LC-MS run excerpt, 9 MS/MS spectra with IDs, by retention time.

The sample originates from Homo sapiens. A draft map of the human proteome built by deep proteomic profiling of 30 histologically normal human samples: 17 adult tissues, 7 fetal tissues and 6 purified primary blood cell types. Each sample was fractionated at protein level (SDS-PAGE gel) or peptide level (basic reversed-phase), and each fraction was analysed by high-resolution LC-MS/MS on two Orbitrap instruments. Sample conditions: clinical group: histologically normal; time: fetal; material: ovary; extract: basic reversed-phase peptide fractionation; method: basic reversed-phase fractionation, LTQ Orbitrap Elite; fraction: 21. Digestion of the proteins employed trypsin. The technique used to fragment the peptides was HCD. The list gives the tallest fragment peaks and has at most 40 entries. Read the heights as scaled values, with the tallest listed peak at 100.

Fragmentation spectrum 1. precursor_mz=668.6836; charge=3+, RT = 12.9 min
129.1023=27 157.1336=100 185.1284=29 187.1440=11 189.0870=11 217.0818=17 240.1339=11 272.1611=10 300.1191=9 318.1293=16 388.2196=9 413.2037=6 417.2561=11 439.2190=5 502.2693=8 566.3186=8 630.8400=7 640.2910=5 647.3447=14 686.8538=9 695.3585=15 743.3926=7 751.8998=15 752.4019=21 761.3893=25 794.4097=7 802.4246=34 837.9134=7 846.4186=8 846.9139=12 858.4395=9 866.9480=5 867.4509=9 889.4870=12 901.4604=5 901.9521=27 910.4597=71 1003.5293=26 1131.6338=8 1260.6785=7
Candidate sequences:
- ALSETLEEKNKNTENRK | 99%
Matched intensity: 89%
Fragment assignments: {"y1-H2O": 129.10, "a2": 157.13, "b2": 185.13, "internal SE-CO": 189.09, "internal SE": 217.08, "b3": 272.16, "internal SET-H2O": 300.12, "internal SET": 318.13, "y3": 417.26, "y8 2+": 502.27, "y9 2+": 566.32, "y10 2+": 630.84, "y5": 647.34, "y11-NH3 2+": 686.85, "y11 2+": 695.36, "y6-H2O": 743.39, "y12 2+": 751.90, "y12 2+ iso1": 752.40, "y6": 761.39, "b14 2+": 794.41, "y13 2+": 802.42, "y14-NH3 2+": 858.44, "y14 2+": 866.95, "y14 2+ iso1": 867.45, "y7": 889.49, "y15-H2O 2+": 901.46, "y15-NH3 2+": 901.95, "y15 2+": 910.46, "y8": 1003.53, "y9": 1131.63, "y10": 1260.68}

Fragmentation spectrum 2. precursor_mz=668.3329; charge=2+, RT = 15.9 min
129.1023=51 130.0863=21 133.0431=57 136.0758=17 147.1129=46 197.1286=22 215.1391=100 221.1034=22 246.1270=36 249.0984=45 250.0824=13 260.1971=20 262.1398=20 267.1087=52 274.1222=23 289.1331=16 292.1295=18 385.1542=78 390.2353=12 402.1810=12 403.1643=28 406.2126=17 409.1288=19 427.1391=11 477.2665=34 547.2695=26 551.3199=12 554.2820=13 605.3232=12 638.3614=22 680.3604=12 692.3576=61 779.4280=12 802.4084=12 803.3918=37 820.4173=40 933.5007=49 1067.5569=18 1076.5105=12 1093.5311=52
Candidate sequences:
- EIC(cam)LQSQSKDK | 99%
Matched intensity: 69%
Fragment assignments: {"y1-H2O": 129.10, "y1-NH3": 130.09, "Imm-C(cam)": 133.04, "y1": 147.11, "a2": 215.14, "internal IC(cam)-CO": 246.13, "y2": 262.14, "internal IC(cam)": 274.12, "b3-H2O": 385.15, "y3": 390.24, "internal C(cam)LQ": 402.18, "b3": 403.16, "y4": 477.27, "y9 2+": 547.27, "y5": 605.32, "y6": 692.36, "y7-H2O": 802.41, "y7-NH3": 803.39, "y7": 820.42, "y8": 933.50, "y9-NH3": 1076.51, "y9": 1093.53}

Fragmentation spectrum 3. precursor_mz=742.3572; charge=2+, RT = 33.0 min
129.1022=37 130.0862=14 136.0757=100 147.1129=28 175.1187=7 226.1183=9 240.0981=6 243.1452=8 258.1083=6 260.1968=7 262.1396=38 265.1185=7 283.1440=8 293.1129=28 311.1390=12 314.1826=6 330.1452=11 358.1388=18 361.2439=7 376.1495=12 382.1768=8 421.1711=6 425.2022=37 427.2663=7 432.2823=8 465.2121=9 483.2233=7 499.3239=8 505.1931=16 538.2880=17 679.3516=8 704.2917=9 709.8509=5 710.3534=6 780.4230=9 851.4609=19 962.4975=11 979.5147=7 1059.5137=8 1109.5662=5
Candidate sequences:
- (pyro)-QTYEQANKIYDK | 99%
Matched intensity: 78%
Fragment assignments: {"y1-H2O": 129.10, "y1-NH3": 130.09, "Imm-Y": 136.08, "y1": 147.11, "internal EQ-H2O": 240.10, "internal NK": 243.15, "internal EQ": 258.11, "y2": 262.14, "internal TY": 265.12, "internal YE": 293.11, "internal ANK": 314.18, "b3-H2O": 358.14, "b3": 376.15, "internal YEQ": 421.17, "y3": 425.20, "internal ANKI": 427.27, "b4": 505.19, "y4": 538.29, "b6": 704.29, "y6": 780.42, "y7": 851.46, "y8-NH3": 962.50, "y8": 979.51, "b9": 1059.51}

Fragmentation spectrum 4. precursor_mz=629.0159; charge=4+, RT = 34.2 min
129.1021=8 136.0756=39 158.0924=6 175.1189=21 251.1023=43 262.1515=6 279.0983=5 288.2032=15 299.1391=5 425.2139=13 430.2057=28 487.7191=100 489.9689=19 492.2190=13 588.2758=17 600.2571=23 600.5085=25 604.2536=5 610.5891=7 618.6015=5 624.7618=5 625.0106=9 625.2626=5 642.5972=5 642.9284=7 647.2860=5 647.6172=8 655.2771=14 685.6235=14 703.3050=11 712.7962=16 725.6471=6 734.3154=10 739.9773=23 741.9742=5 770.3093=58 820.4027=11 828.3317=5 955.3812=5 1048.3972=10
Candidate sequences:
- DYYDRGYDRGYDDRDYYSR | 99%
Matched intensity: 76%
Fragment assignments: {"Imm-Y": 136.08, "y1-NH3": 158.09, "y1": 175.12, "a2": 251.10, "y2": 262.15, "b2": 279.10, "y3": 425.21, "y6 2+": 430.21, "y7 2+": 487.72, "internal YDRG": 492.22, "y4": 588.28, "y18 4+": 600.26, "y18 4+ iso1": 600.51, "b14 3+": 604.25, "p-NH3 4+": 624.76, "p-NH3 4+ iso1": 625.01, "p-NH3 4+ iso2": 625.26, "b15 3+": 642.60, "b15 3+ iso1": 642.93, "y10 2+": 655.28, "y5": 703.31, "b11 2+": 712.80, "b6": 770.31, "b8": 1048.40}

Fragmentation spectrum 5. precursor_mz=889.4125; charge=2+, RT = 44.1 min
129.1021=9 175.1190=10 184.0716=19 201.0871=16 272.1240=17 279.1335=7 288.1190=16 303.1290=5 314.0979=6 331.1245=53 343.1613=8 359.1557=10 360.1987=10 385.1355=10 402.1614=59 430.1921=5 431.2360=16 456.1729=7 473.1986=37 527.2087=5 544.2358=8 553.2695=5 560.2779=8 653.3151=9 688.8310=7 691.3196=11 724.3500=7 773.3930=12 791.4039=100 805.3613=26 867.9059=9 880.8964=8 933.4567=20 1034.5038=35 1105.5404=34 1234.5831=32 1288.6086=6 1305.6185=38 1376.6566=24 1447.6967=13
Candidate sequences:
- (carb)-SAEAAAEATKNMEAGAGR | 99%
Matched intensity: 73%
Fragment assignments: {"y1": 175.12, "b2-H2O": 184.07, "internal AE": 201.09, "internal AEA": 272.12, "a3": 303.13, "b3": 331.12, "internal AEAA": 343.16, "y4": 360.20, "b4": 402.16, "y5": 431.24, "b5": 473.20, "b6": 544.24, "y11 2+": 553.27, "y6": 560.28, "y13 2+": 653.32, "y14 2+": 688.83, "y7": 691.32, "y15 2+": 724.35, "y8": 805.36, "p-NH3 2+": 880.90, "y9": 933.46, "y10": 1034.50, "y11": 1105.54, "y12": 1234.58, "y13": 1305.62, "y14": 1376.66, "y15": 1447.70}

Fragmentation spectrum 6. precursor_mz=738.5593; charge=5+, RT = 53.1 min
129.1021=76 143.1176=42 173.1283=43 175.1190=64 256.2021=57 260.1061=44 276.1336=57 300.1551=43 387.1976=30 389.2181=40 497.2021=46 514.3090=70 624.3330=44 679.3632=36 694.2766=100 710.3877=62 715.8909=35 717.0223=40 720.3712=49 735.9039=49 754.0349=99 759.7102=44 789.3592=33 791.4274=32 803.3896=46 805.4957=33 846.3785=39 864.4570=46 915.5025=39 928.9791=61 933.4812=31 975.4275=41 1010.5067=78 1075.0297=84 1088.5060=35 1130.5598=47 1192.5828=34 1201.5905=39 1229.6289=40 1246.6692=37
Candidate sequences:
- LGELIHNSC(cam)VSAMQEYEEQLKENASEGKGPGKR | 90%
Matched intensity: 46%
Fragment assignments: {"a2": 143.12, "y1": 175.12, "internal C(cam)V": 260.11, "b3": 300.16, "b7 2+": 389.22, "y5": 514.31, "y13 2+": 679.36, "y19 3+": 717.02, "y14 2+": 735.90, "y20 3+": 759.71, "y15-NH3 2+": 791.43, "y21 3+": 803.39, "b8": 864.46, "y9": 915.50, "y17 2+": 928.98, "y18 2+": 1010.51, "y19 2+": 1075.03, "y12": 1229.63}

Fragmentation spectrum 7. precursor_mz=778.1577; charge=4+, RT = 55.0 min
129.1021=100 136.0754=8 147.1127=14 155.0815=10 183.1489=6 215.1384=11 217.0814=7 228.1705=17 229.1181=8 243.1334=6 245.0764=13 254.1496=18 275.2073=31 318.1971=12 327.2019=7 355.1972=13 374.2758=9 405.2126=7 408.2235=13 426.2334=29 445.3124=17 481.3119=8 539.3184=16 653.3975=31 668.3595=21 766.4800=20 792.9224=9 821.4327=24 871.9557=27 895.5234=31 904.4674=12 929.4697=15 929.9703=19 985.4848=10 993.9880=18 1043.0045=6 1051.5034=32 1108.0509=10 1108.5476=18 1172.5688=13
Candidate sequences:
- KVPGVTAIELDEDTGTFRIYGESADAVKK | 99%
Matched intensity: 92%
Fragment assignments: {"y1-H2O": 129.10, "Imm-Y": 136.08, "y1": 147.11, "internal PG": 155.08, "internal IE-CO": 215.14, "internal DT": 217.08, "b2": 228.17, "internal LD": 229.12, "internal IE": 243.13, "internal DE": 245.08, "internal VPG": 254.15, "y2": 275.21, "b7-H2O 2+": 318.20, "b7 2+": 327.20, "internal PGVT": 355.20, "y3": 374.28, "internal PGVTA": 426.23, "y4": 445.31, "b5": 481.31, "internal PGVTAI": 539.32, "b7": 653.40, "b8": 766.48, "y14 2+": 792.92, "y15 2+": 821.43, "y16 2+": 871.96, "b9": 895.52, "y9": 904.47, "y17 2+": 929.47, "y17 2+ iso1": 929.97, "y18-NH3 2+": 985.48, "y18 2+": 993.99, "y19 2+": 1051.50, "y20 2+": 1108.05, "y20 2+ iso1": 1108.55, "y21 2+": 1172.57}

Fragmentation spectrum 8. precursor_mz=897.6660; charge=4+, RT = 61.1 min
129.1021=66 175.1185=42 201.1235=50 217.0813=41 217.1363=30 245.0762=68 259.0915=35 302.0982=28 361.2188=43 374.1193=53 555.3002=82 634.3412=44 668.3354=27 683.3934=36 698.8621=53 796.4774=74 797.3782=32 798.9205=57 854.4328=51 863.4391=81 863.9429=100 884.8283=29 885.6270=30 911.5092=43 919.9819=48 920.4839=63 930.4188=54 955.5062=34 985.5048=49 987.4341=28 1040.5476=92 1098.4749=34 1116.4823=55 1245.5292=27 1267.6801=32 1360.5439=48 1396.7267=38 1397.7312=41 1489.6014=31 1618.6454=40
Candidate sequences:
- Q(deam)VERATEDGEEDEEMIESIENLEDLKGHSVR | 99%
Matched intensity: 90%
Fragment assignments: {"y1": 175.12, "a2": 201.12, "internal ES": 217.08, "internal ED": 245.08, "internal EE": 259.09, "internal EDG": 302.10, "y3": 361.22, "internal EED": 374.12, "y5": 555.30, "y11 2+": 634.34, "b6-H2O": 668.34, "y6": 683.39, "y12 2+": 698.86, "y7": 796.48, "b7-H2O": 797.38, "y14 2+": 798.92, "y15-H2O 2+": 854.43, "y15 2+": 863.44, "y15 2+ iso1": 863.94, "y8": 911.51, "y16 2+": 919.98, "y16 2+ iso1": 920.48, "b8": 930.42, "y17 2+": 985.50, "b9": 987.43, "y9": 1040.55, "b10-H2O": 1098.47, "b10": 1116.48, "b11": 1245.53, "y11": 1267.68, "b12": 1360.54, "y12": 1396.73, "y12 iso1": 1397.73, "b13": 1489.60, "b14": 1618.65}

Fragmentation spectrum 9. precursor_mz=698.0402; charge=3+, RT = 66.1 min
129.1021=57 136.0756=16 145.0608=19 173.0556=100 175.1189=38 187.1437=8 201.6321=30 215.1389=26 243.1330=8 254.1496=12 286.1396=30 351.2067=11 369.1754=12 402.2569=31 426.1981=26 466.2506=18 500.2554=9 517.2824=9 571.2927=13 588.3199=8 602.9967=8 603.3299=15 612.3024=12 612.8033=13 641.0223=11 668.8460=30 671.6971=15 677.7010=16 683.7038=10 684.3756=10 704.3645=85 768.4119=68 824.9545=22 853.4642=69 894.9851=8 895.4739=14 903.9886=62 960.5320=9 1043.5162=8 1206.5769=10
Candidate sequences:
- (carb)-ELTGLKALYETELADARR | 99%
Matched intensity: 88%
Fragment assignments: {"Imm-Y": 136.08, "a1": 145.06, "b1": 173.06, "y1": 175.12, "internal LT-CO": 187.14, "y3 2+": 201.63, "internal LT": 215.14, "internal EL": 243.13, "b2": 286.14, "y6 2+": 351.21, "b3-H2O": 369.18, "y3": 402.26, "b4-H2O": 426.20, "y8 2+": 466.25, "y4-NH3": 500.26, "y4": 517.28, "y5-NH3": 571.29, "y5": 588.32, "y16 3+": 603.00, "y16 3+ iso1": 603.33, "y10 2+": 612.30, "y10 2+ iso1": 612.80, "y11 2+": 668.85, "y6-NH3": 684.38, "y12 2+": 704.36, "y13 2+": 768.41, "y14 2+": 824.95, "y15 2+": 853.46, "y16-H2O 2+": 894.99, "y16-NH3 2+": 895.47, "y16 2+": 903.99, "y17 2+": 960.53, "y9-NH3": 1043.52, "y10-NH3": 1206.58}